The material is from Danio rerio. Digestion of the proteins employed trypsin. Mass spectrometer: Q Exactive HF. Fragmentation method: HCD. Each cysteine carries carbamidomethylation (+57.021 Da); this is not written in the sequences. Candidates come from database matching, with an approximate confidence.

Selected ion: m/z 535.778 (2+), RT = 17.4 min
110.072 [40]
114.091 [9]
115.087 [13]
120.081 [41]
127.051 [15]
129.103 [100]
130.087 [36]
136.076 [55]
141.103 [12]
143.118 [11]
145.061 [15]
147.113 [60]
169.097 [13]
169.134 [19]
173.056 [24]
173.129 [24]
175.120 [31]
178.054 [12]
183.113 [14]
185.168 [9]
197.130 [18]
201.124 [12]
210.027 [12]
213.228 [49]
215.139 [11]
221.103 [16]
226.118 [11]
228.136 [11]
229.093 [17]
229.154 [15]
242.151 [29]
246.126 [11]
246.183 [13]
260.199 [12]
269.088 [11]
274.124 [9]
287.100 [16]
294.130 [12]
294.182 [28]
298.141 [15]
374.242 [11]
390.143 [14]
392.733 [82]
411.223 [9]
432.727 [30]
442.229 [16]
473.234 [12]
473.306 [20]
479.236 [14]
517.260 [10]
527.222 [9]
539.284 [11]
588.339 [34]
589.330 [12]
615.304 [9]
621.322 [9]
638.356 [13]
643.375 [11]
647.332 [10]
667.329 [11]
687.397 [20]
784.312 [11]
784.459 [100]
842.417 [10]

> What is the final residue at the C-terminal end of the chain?
K, lysine.

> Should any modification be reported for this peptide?
No, there is none to report.

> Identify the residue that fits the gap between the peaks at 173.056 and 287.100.
The distance between the peaks is 114.044, which fits the residue mass of asparagine (N), 114.043.

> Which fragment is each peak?
147.113	y1+ +K
246.183	y2+ +V
374.242	y3+ +Q
473.306	y4+ +V
588.339	y5+ +D
687.397	y6+ +V
784.459	y7+ +P
392.733	y7++
173.056	b2+ +DG
287.100	b3+ +N
129.103	y1-H2O+
130.087	y1-NH3+
229.154	y2-NH3+
269.088	b3-H2O+
145.061	a2+
411.223	internal PVDV
442.229	internal VDVQ
539.284	internal PVDVQ
638.356	internal PVDVQV

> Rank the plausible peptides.
DGNPVDVQVK
Certainty: confident, 99%

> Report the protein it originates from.
Filamin-A isoform X1 (flna, A0A8M3AYA1), residues 719 to 728.

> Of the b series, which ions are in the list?
b2 and b3.

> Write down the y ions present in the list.
y1, y2, y3, y4, y5, y6 and y7.

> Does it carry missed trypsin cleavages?
Missed sites: 0.